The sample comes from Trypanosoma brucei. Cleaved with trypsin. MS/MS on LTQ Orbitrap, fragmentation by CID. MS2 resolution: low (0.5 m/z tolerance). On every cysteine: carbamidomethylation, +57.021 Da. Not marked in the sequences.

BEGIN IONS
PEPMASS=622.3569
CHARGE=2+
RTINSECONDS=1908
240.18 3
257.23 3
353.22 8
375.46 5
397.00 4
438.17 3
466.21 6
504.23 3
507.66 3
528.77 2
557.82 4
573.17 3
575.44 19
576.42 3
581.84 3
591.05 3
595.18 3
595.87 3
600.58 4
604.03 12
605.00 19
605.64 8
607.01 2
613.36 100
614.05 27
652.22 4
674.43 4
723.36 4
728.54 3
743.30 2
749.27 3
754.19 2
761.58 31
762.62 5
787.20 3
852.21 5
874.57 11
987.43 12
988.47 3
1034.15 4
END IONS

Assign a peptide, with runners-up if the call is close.
QQLLSVAESIR (99%)

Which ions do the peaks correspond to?
240.18 -> b(2)-NH3; 257.23 -> b(2); 353.22 -> b(3)-NH3; 375.46 -> y(3); 466.21 -> b(4)-NH3; 504.23 -> y(4); 575.44 -> y(5); 576.42 -> y(5) isotope; 613.36 -> prec-H2O^2+; 674.43 -> y(6); 723.36 -> b(7)-NH3; 761.58 -> y(7); 762.62 -> y(7) isotope; 874.57 -> y(8); 987.43 -> y(9); 988.47 -> y(9) isotope

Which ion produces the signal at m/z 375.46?
m/z 375.46 corresponds to y(3), i.e. the last 3 residues (SIR), charge 1+.